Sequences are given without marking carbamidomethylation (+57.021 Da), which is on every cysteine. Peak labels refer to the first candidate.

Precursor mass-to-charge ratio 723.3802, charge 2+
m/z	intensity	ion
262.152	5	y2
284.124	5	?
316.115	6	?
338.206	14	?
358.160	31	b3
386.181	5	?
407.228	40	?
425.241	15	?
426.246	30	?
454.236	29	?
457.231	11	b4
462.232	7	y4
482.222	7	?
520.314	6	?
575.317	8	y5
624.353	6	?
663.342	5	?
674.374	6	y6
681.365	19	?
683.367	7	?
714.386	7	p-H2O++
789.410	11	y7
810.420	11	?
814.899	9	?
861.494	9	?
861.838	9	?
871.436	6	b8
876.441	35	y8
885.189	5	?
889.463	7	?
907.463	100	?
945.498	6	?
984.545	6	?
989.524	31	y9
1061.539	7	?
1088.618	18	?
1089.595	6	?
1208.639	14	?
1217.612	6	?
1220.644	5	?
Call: DLEVLSDVIAESR
Probability correct: 99%
Mods: none; Molecular formula: C61H104N16O24; Calculated monoisotopic mass: 1444.7409 Da; Precursor error: +3.4 ppm; Cleavages seen: 8 of 12; Protein: Peptidyl-dipeptidase A (MXAN_3581, Q1D6F2); Organism: Myxococcus xanthus

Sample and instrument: Material from Myxococcus xanthus DK 1622 was analysed. Conditions of this sample: strain: DK1622 background; material: cells. Peptides were generated by digestion with trypsin. Mass spectrometer Orbitrap Exploris 480, fragmentation HCD.